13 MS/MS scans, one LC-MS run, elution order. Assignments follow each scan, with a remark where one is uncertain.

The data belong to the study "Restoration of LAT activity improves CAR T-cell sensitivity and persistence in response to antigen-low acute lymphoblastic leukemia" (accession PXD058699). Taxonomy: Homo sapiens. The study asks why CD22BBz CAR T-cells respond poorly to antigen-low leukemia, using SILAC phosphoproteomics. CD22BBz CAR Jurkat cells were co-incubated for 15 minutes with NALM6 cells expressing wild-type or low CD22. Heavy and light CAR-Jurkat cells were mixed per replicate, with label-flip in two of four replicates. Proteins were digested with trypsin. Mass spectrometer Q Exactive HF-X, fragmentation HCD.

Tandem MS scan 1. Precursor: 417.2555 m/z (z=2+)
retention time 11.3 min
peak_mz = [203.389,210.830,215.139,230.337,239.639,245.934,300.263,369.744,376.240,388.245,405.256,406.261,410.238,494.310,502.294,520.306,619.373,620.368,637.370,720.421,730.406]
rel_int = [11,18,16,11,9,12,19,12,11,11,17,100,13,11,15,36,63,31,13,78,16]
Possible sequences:
1) LTVNPGTK[Label:2H(4)]	near certain, 99%
Error: +1.0 ppm; Bonds covered: 4 of 7; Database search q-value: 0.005; Species: Homo sapiens
Fragment matches:
406.261  y4
720.421  y7
619.373  y6
520.306  y5
215.139  b2
502.294  y5-H2O
410.238  b4-H2O

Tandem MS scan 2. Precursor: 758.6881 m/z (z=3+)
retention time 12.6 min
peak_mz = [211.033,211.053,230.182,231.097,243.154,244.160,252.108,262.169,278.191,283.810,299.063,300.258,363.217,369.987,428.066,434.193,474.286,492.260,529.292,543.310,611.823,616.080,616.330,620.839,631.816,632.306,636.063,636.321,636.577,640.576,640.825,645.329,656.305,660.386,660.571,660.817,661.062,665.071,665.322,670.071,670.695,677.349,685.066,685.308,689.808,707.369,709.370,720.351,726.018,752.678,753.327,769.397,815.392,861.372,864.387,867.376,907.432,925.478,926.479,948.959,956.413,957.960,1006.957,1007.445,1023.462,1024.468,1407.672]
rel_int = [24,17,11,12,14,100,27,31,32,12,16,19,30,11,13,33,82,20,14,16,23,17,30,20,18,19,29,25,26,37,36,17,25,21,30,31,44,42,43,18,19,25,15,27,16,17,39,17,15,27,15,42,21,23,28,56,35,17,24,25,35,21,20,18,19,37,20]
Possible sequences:
1) EK[Label:2H(4)]TPSPK[Label:2H(4)]EEDEEPES[Phospho]PPEK[Label:2H(4)]	very likely, 90%
Error: +2.1 ppm; Bonds covered: 5 of 18; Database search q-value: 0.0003; Species: Homo sapiens
Fragment matches:
244.160  b2-H2O
474.286  y4
867.376  y7
769.397  y7-H3PO4
956.413  y16²⁺
907.432  y16-H3PO4²⁺
434.193  y7²⁺
262.169  b2
363.217  b3
864.387  y14²⁺
752.678  precursor-H2O³⁺
948.959  b17-H3PO4²⁺
815.392  y14-H3PO4²⁺
957.960  y17-H3PO4²⁺
1407.672  b12
543.310  y5-H3PO4
726.018  precursor-H3PO4³⁺
529.292  b5-H2O

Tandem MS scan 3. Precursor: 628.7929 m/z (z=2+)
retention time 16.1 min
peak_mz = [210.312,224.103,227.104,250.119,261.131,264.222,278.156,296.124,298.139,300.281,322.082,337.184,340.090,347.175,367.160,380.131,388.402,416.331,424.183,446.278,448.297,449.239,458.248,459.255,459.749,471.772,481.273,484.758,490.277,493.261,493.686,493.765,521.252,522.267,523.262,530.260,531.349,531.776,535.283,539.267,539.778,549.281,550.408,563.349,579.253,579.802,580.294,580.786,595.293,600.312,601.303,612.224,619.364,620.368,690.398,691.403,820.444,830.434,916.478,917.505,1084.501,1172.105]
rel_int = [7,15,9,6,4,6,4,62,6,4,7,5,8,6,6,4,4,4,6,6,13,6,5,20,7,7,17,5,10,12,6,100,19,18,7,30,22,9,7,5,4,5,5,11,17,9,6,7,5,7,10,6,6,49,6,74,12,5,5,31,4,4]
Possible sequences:
1) ATS[Phospho]PEAGGGGGALK[Label:2H(4)]	near certain, 98%
Error: -2.8 ppm; Bonds covered: 7 of 13; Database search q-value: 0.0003; Species: Homo sapiens
Fragment matches:
493.765  y12-H3PO4²⁺
691.403  y9
620.368  y8
917.505  y11
459.255  y11²⁺
820.444  y10
563.349  y7
227.104  internal PE
579.802  precursor-H3PO4²⁺
340.090  b3
322.082  b3-H2O
298.139  internal PEA
264.222  y2
1084.501  y12

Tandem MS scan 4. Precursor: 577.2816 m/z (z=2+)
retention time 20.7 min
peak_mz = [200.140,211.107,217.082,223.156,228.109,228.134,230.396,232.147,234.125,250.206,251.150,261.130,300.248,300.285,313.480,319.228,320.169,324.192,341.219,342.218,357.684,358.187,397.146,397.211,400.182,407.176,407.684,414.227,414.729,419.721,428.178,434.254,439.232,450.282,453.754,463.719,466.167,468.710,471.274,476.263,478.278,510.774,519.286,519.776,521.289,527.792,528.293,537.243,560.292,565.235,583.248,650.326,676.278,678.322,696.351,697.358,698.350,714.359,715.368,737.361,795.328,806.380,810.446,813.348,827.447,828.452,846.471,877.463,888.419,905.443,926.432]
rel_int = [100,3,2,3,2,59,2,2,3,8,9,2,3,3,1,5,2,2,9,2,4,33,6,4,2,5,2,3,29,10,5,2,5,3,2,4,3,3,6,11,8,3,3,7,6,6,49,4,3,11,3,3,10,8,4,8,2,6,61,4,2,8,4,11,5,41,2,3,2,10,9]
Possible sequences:
1) NIIHGSDS[Phospho]VK[Label:2H(4)]	near certain, 98%
Error: +0.7 ppm; Bonds covered: 5 of 9; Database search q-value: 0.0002
Fragment matches:
200.140  a2
715.368  y7-H3PO4
228.134  b2
528.293  precursor-H3PO4²⁺
828.452  y8-H3PO4
358.187  y7-H3PO4²⁺
414.729  y8-H3PO4²⁺
813.348  y7
676.278  y6
905.443  b9-H3PO4
341.219  b3
251.150  internal IH
926.432  y8
806.380  b8-H3PO4
250.206  y2
478.278  b4
397.146  internal HGSD
471.274  y9-H3PO4²⁺
521.289  y5-H3PO4
407.176  y7²⁺
319.228  y3-H3PO4
463.719  y8²⁺
737.361  b7
223.156  internal IH-CO
450.282  a4
211.107  b2-NH3
795.328  y7-H2O
324.192  b3-NH3
434.254  y4-H3PO4
400.182  y3-NH3

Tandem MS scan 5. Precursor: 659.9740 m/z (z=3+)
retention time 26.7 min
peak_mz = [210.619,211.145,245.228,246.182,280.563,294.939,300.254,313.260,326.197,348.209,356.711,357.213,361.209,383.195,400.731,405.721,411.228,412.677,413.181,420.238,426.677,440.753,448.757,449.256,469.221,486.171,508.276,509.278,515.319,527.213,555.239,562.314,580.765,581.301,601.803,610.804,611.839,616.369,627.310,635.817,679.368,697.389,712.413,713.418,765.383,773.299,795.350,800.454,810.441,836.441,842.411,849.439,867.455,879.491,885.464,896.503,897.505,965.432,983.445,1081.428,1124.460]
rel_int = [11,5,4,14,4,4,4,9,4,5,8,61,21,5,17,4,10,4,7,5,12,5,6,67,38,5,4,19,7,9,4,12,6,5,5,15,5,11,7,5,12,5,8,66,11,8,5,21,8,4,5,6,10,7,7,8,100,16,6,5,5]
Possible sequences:
1) TS[Phospho]SK[Label:2H(4)]ESS[Phospho]PIPSPTSDR[Label:13C(6)]K[Label:2H(4)]	long shot, 20%
2) T[Phospho]SSK[Label:2H(4)]ESS[Phospho]PIPSPTSDR[Label:13C(6)]K[Label:2H(4)]	long shot, 15%
3) TSS[Phospho]K[Label:2H(4)]ESS[Phospho]PIPSPTSDR[Label:13C(6)]K[Label:2H(4)]	long shot, 15%
4) TSSK[Label:2H(4)]ES[Phospho]S[Phospho]PIPSPTSDR[Label:13C(6)]K[Label:2H(4)]	long shot, 10%
5) something else	toss-up, 40%
The site of the modification is ambiguous.
Fragment matches for the first candidate:
897.505  y8
449.256  y8²⁺
713.418  y6
357.213  y6²⁺
800.454  y7
400.731  y7²⁺
616.369  y5
313.260  y2
773.299  b7-H3PO4
879.491  y8-H2O
515.319  y4
983.445  b9-H3PO4
348.209  y6-H2O²⁺
1081.428  b9
383.195  internal PSPT
211.145  internal PI

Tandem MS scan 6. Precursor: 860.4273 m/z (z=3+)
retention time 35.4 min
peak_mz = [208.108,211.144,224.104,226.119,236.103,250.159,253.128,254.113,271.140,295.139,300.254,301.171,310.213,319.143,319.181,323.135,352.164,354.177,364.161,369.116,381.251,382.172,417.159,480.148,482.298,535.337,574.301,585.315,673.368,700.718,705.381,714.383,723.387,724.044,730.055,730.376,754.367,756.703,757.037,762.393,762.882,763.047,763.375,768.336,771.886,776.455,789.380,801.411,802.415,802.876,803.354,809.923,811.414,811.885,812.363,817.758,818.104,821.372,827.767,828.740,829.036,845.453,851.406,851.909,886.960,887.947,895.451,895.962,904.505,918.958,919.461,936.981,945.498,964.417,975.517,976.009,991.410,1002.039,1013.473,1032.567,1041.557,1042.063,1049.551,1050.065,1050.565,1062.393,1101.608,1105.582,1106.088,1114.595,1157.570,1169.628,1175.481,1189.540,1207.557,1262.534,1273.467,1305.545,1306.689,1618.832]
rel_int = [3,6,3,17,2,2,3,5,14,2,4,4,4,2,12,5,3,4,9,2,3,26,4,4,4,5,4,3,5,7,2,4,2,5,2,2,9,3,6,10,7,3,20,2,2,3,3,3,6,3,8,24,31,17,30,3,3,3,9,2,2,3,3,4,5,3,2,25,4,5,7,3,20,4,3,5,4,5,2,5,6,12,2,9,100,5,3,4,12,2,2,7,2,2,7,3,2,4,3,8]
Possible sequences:
1) SS[Phospho]PQPLVATPSQHHQQQQQQIK[Label:2H(4)]	toss-up, 60%
2) S[Phospho]SPQPLVATPSQHHQQQQQQIK[Label:2H(4)]	toss-up, 40%
The site of the modification is ambiguous.
Species: Homo sapiens
Fragment matches for the first candidate:
1050.565  y18²⁺
382.172  b4-H3PO4
895.962  y15²⁺
809.923  y13²⁺
945.498  y16²⁺
226.119  internal PQ
1042.063  y18-H2O²⁺ M+1
1106.088  y19-NH3²⁺
827.767  precursor-H3PO4³⁺
1618.832  y13
1169.628  y9
1041.557  y18-H2O²⁺
211.144  internal PL
254.113  b3-H3PO4
1032.567  y8
1002.039  y17²⁺
886.960  y15-H2O²⁺
480.148  b4
1105.582  y19-H2O²⁺
482.298  internal PLVAT
904.505  y7
310.213  internal PLV
801.411  y13-NH3²⁺
381.251  internal PLVA
585.315  y9²⁺
1306.689  y10
776.455  y6
936.981  y16-NH3²⁺
1114.595  y19²⁺

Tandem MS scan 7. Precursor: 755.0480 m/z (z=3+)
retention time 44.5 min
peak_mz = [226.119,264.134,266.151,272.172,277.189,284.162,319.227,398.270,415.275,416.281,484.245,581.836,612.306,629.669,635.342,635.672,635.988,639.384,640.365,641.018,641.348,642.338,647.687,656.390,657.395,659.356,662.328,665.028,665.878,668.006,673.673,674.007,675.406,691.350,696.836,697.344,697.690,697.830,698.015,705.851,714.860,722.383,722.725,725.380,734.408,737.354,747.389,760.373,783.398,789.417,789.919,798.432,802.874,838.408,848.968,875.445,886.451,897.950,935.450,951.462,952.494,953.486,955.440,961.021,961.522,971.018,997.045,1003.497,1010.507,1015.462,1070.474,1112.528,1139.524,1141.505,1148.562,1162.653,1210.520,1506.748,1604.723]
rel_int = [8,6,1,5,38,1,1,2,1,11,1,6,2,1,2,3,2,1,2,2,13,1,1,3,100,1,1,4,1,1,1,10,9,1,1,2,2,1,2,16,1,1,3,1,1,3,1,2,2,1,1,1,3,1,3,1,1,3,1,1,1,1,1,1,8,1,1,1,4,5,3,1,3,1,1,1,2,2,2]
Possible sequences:
1) ATAPQTQHVS[Phospho]PMR[Label:13C(6)]QVEPPAK[Label:2H(4)]	very likely, 90%
Error: -0.2 ppm; Bonds covered: 7 of 19; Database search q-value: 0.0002; Species: Homo sapiens
Fragment matches:
416.281  y4
674.007  y17³⁺
961.522  y17-H3PO4²⁺
226.119  b3-H2O
581.836  y10²⁺
1010.507  y17²⁺
848.968  y15-H3PO4²⁺
897.950  y15²⁺
697.690  y18³⁺
783.398  y13²⁺
398.270  y4-H2O
722.383  precursor-H3PO4³⁺
997.045  y18-H3PO4²⁺
665.878  y12-H3PO4²⁺
319.227  y3
734.408  y13-H3PO4²⁺
1003.497  b10-H3PO4
747.389  internal PMR[Label:13C(6)]QVE
1162.653  y10
798.432  y14-H3PO4²⁺
875.445  b16-H3PO4²⁺
266.151  internal PPA
691.350  internal PQTQHV

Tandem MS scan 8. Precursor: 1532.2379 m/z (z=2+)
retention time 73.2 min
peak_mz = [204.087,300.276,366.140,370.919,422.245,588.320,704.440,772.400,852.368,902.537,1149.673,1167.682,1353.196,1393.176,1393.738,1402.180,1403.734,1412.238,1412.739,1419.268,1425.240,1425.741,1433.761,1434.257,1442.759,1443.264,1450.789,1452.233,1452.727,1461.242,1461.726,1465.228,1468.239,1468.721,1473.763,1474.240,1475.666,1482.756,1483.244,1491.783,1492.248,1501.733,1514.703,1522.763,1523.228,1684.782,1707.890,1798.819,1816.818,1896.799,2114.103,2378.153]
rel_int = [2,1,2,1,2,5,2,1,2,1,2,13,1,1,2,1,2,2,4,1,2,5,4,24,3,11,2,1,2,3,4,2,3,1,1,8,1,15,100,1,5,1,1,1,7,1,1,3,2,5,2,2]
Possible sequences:
1) SATR[Label:13C(6)]PS[Phospho]PSPER[Label:13C(6)]S[Phospho]STGPEPPAPTPLLAER[Label:13C(6)]	long shot, 25%
2) SATR[Label:13C(6)]PS[Phospho]PS[Phospho]PER[Label:13C(6)]SSTGPEPPAPTPLLAER[Label:13C(6)]	long shot, 25%
3) SATR[Label:13C(6)]PS[Phospho]PSPER[Label:13C(6)]SS[Phospho]TGPEPPAPTPLLAER[Label:13C(6)]	long shot, 20%
4) SATR[Label:13C(6)]PS[Phospho]PSPER[Label:13C(6)]SST[Phospho]GPEPPAPTPLLAER[Label:13C(6)]	long shot, 10%
5) something else	long shot, 20%
The site of the modification is ambiguous.
Fragment matches for the first candidate:
1483.244  precursor-H3PO4²⁺
1167.682  y11
1523.228  precursor-H2O²⁺
588.320  b6-H3PO4
1896.799  b17
1433.761  y14-NH3
1798.819  b17-H3PO4
422.245  b4
852.368  b8-H2O
2378.153  y22
704.440  y6
1450.789  y14
1149.673  y11-H2O
772.400  b8-H3PO4
1393.176  b27-H3PO4²⁺
1707.890  y17-H3PO4
902.537  y8

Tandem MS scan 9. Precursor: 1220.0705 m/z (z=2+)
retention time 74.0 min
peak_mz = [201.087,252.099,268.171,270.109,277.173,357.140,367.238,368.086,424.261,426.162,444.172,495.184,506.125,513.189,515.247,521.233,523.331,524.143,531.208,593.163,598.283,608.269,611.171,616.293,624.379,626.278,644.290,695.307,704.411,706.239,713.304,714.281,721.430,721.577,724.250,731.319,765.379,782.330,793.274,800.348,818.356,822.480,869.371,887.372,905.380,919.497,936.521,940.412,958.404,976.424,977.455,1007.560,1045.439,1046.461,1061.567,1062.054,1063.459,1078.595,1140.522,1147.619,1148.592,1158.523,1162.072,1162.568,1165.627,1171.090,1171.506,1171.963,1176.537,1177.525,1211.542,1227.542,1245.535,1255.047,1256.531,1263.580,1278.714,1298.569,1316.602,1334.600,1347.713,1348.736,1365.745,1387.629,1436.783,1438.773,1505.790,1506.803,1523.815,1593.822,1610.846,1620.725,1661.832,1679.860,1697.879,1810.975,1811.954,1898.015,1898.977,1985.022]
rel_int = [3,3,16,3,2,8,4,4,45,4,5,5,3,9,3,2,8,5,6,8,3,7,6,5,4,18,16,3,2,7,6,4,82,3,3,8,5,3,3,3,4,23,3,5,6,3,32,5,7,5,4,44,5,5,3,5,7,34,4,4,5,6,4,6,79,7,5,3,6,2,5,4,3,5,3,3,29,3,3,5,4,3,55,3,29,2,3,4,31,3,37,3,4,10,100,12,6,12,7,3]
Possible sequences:
1) AES[Phospho]SSSISSSASLSAANTPTVGVSR[Label:13C(6)]	very likely, 95%
Error: -0.2 ppm; Bonds covered: 21 of 24; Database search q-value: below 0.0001; Species: Homo sapiens
Fragment matches:
1697.879  y18
721.430  y7
1165.627  y12
1365.745  y14
424.261  y4
1007.560  y10
1610.846  y17
1078.595  y11
936.521  y9
1523.815  y16
1278.714  y13
1436.783  y15
822.480  y8
268.171  y2
644.290  b7-H3PO4
1810.975  y19
1679.860  y18-H2O
523.331  y5
731.319  b8-H3PO4
357.140  b4-H3PO4
1171.090  precursor-H3PO4²⁺
1063.459  b12-H3PO4
611.171  b6-H2O
1176.537  b13-H3PO4
905.380  b10-H3PO4
531.208  b6-H3PO4
1148.592  y12-NH3
444.172  b5-H3PO4
1334.600  b15-H3PO4
524.143  b5-H2O
976.424  b11-H3PO4
1147.619  y12-H2O
368.086  b3
818.356  b9-H3PO4
624.379  y6
367.238  y3
201.087  b2
1985.022  y21
919.497  y9-NH3
1620.725  b18-H3PO4
1061.567  y11-NH3
724.250  b7-H2O
1593.822  y17-NH3
1263.580  b14-H3PO4
270.109  b3-H3PO4
704.411  y7-NH3

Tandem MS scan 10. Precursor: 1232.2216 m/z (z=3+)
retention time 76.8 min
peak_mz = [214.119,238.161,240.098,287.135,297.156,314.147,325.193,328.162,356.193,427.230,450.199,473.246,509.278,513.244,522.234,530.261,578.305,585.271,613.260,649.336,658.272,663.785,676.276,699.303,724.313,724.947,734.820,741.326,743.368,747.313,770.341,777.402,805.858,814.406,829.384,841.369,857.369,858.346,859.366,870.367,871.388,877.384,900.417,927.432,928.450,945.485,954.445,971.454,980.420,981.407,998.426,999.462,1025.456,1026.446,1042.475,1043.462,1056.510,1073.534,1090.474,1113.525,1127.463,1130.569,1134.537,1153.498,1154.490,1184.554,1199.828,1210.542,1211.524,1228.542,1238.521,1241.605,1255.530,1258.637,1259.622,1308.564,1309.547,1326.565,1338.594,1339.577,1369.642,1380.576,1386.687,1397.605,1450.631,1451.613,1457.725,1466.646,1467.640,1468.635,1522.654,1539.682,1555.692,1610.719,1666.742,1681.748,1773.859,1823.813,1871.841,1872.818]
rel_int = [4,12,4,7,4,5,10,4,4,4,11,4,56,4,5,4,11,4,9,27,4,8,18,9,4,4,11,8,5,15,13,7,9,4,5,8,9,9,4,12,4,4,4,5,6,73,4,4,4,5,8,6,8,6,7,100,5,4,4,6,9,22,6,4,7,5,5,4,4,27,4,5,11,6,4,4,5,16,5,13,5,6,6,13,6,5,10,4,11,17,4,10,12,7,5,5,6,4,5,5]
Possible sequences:
1) ASQYYQEQEQAAAAAAAASTQAQQGQPAQAS[Phospho]PSSGR[Label:13C(6)]	near certain, 99%
Error: +1.1 ppm; Bonds covered: 23 of 35; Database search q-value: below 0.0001; Species: Homo sapiens
Fragment matches:
1043.462  y10
945.485  y10-H3PO4
509.278  y5
649.336  y7-H3PO4
1228.542  y12
1130.569  y12-H3PO4
676.276  y6
1468.635  b13
1326.565  b11
747.313  y7
1339.577  y13-NH3
1397.605  b12
238.161  y2
1555.692  y15
870.367  b7
1255.530  b10
1467.640  y14-NH3
578.305  y6-H3PO4
450.199  b4
1539.682  b14
1457.725  y15-H3PO4
325.193  y3
857.369  y8-H2O
1127.463  b9
858.346  y8-NH3
613.260  b5
741.326  b6
998.426  b8
1025.456  y10-H2O
1154.490  y11-NH3
1610.719  b15
777.402  y8-H3PO4
287.135  b3
1380.576  b12-NH3
1450.631  b13-H2O
1386.687  y14-H3PO4
1773.859  y18-H3PO4
1026.446  y10-NH3
1258.637  y13-H3PO4
1309.547  b11-NH3
1681.748  b16
1871.841  y18
1338.594  y13-H2O
522.234  y10²⁺
1451.613  b13-NH3
1666.742  y16-NH3
314.147  internal QQG
981.407  b8-NH3
1308.564  b11-H2O
1522.654  b14-NH3
658.272  y6-H2O
1073.534  y11-H3PO4
297.156  internal QPA
1153.498  y11-H2O
1211.524  y12-NH3
328.162  internal QAQ
585.271  a5
214.119  internal AAA
473.246  y10-H3PO4²⁺
1466.646  y14-H2O
1823.813  b18
1210.542  y12-H2O
980.420  b8-H2O

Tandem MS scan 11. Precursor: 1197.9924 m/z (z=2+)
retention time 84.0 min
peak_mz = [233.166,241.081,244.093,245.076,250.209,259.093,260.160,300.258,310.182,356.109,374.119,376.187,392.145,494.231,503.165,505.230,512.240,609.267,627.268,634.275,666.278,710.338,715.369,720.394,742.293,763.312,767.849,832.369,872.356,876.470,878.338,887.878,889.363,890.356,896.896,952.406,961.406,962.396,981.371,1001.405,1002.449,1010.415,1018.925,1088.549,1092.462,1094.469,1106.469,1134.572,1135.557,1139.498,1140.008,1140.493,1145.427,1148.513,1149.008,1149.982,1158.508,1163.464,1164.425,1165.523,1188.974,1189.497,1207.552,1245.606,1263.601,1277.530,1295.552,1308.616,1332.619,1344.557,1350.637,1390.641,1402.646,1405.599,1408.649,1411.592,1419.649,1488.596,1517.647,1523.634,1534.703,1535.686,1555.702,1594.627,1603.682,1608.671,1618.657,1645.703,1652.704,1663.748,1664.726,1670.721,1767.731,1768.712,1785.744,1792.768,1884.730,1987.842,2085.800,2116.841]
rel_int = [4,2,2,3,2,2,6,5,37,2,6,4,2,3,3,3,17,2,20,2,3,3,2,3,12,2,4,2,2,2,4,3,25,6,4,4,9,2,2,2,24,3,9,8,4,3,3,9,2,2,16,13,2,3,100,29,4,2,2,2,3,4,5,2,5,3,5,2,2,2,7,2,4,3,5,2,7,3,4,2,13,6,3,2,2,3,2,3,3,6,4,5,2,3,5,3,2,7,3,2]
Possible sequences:
1) LFDEEEDS[Phospho]SEK[Label:2H(4)]LFDDSDER[Label:13C(6)]	very likely, 90%
2) LFDEEEDSS[Phospho]EK[Label:2H(4)]LFDDSDER[Label:13C(6)]	long shot, 10%
The site of the modification is ambiguous.
Error: +1.4 ppm; Bonds covered: 14 of 18; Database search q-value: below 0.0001; Species: Homo sapiens
Fragment matches for the first candidate:
1149.008  precursor-H3PO4²⁺
310.182  y2
889.363  y7
1002.449  y8
627.268  y5
512.240  y4
1534.703  y13-H3PO4
742.293  y6
1134.572  y9
1018.925  y17-H3PO4²⁺
961.406  y16-H3PO4²⁺
1419.649  y12-H3PO4
1350.637  y11
1987.842  b17-H3PO4
374.119  internal DEE
1663.748  y14-H3PO4
1408.649  b12-H3PO4
1263.601  y10
1670.721  b14-H3PO4
1785.744  b15-H3PO4
1295.552  b11-H3PO4
878.338  b7
376.187  b3
233.166  a2
1517.647  y12
767.849  y13-H3PO4²⁺
1092.462  y18-H3PO4²⁺
896.896  y15-H3PO4²⁺
245.076  internal DE
1792.768  y15-H3PO4
1188.974  precursor-H2O²⁺
1488.596  b12-H2O
1768.712  b14
1555.702  b13-H3PO4
710.338  y12-H3PO4²⁺
494.231  y4-H2O
503.165  internal DEEE
505.230  b4
2085.800  b17
259.093  internal EE
1001.405  y16-H2O²⁺
832.369  y14-H3PO4²⁺
634.275  b5
763.312  b6
1245.606  y10-H2O
1332.619  y11-H2O
392.145  internal FDE
241.081  internal EE-H2O
872.356  y14-H2O²⁺
2116.841  b18-H3PO4
356.109  internal DEE-H2O

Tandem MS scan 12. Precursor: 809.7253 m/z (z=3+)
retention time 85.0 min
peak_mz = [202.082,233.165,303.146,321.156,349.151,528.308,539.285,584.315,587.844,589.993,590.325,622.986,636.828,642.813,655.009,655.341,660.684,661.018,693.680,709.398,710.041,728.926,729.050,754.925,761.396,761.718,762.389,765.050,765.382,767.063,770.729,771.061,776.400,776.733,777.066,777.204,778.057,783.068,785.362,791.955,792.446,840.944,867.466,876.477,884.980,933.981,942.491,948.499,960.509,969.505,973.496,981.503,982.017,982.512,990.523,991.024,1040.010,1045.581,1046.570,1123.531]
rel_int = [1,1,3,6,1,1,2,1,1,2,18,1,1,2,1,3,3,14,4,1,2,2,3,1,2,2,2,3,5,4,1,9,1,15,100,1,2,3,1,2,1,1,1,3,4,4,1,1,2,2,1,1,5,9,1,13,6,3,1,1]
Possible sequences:
1) GSGFPDGEGS[Phospho]SR[Label:13C(6)]R[Label:13C(6)]PTLTTFFGR[Label:13C(6)]	likely, 75%
2) GSGFPDGEGSS[Phospho]R[Label:13C(6)]R[Label:13C(6)]PTLTTFFGR[Label:13C(6)]	long shot, 15%
The site of the modification is ambiguous.
Species: Homo sapiens
Fragment matches for the first candidate:
777.066  precursor-H3PO4³⁺
991.024  y18-H3PO4²⁺
321.156  a4
1040.010  y18²⁺
884.980  y16-H3PO4²⁺
933.981  y16²⁺
1045.581  y9
642.813  b13-H3PO4²⁺
728.926  y12²⁺
791.955  y14-H3PO4²⁺
202.082  b3
942.491  y17-H3PO4²⁺
349.151  b4
840.944  y14²⁺

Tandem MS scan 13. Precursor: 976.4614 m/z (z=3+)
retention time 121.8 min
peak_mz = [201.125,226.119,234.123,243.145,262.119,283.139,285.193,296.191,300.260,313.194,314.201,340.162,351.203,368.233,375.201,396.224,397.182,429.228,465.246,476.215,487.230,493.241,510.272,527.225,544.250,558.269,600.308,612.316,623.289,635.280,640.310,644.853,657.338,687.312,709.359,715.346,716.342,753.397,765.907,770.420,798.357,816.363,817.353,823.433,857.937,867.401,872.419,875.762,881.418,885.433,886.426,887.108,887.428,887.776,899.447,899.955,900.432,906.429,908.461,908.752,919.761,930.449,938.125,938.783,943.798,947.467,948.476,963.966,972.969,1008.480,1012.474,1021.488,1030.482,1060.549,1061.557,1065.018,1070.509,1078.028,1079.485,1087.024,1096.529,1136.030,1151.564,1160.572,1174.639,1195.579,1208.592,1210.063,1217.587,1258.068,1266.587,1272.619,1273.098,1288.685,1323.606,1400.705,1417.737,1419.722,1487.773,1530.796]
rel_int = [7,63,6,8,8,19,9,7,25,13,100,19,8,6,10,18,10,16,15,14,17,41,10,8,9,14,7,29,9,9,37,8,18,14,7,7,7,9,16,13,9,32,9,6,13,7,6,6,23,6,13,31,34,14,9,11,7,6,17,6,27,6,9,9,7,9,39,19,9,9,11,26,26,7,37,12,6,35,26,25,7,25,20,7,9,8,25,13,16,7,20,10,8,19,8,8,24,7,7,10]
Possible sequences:
1) LGPQNFIDETS[Phospho]DIENLLK[Label:2H(4)]EEEDYK[Label:2H(4)]	very likely, 90%
2) LGPQNFIDET[Phospho]SDIENLLK[Label:2H(4)]EEEDYK[Label:2H(4)]	long shot, 10%
The site of the modification is ambiguous.
Error: +0.4 ppm; Bonds covered: 18 of 23; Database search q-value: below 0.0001; Species: Homo sapiens
Fragment matches for the first candidate:
314.201  y2
226.119  internal PQ
493.241  b5-NH3
948.476  y7
640.310  b6-NH3
1061.557  y8
816.363  y6
919.761  y22³⁺
1030.482  y17-H3PO4²⁺
1079.485  y17²⁺
1087.024  y18-H3PO4²⁺
1136.030  y18²⁺
1417.737  y11
1266.587  y20²⁺
1288.685  y10
283.139  internal GPQ
340.162  internal PQN
657.338  b6
396.224  b4
908.461  y15-H3PO4²⁺
487.230  internal PQNF
765.907  y12²⁺
1217.587  y20-H3PO4²⁺
429.228  y3
558.269  y4
687.312  y5
770.420  b7
857.937  y14-H3PO4²⁺
510.272  b5
1530.796  y12
375.201  internal NFI
397.182  internal GPQN
1174.639  y9
972.969  y16-H3PO4²⁺
753.397  b7-NH3
798.357  y6-H2O
1400.705  y11-NH3
262.119  internal NF
644.853  y10²⁺
943.798  precursor-H3PO4³⁺
709.359  y11²⁺
1160.572  y19-H3PO4²⁺
715.346  internal PQNFID
1258.068  y20-NH3²⁺
296.191  y2-H2O
885.433  b8
234.123  internal NF-CO
930.449  y7-H2O
823.433  y13²⁺